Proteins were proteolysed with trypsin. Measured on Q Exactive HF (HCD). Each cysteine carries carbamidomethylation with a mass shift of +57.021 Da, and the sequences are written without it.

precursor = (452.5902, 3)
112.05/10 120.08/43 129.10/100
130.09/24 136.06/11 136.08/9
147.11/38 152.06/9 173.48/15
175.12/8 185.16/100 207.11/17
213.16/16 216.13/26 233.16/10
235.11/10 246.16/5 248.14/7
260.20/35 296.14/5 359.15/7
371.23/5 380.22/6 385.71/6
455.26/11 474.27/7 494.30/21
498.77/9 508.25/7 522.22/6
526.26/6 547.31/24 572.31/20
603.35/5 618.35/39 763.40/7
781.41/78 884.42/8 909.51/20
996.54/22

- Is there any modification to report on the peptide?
  No modification to report.

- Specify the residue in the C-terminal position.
  It is lysine (K).

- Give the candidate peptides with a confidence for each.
  VIFSKYAGTEIK (prob. 0.99)

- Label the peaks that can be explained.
  - immonium F, 120.08
- y1-H2O, 129.10
- y1-NH3, 130.09
- immonium Y, 136.08
- y1, 147.11
- a2, 185.16
- internal-FS-CO, 207.11
- b2, 213.16
- internal-SK, 216.13
- internal-FS, 235.11
- y2, 260.20
- internal-AGTE, 359.15
- y3-H2O, 371.23
- y8²⁺, 455.26
- y9²⁺, 498.77
- internal-FSKY, 526.26
- y5, 547.31
- y10²⁺, 572.31
- y6, 618.35
- y7-H2O, 763.40
- y7, 781.41
- y8, 909.51
- y9, 996.54

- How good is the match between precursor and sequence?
  By calculation the m/z is 452.5905, which means an error of -0.6 ppm.

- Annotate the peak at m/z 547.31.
  m/z 547.31 is labelled y5, which refers to the last 5 residues (GTEIK), charge 1+.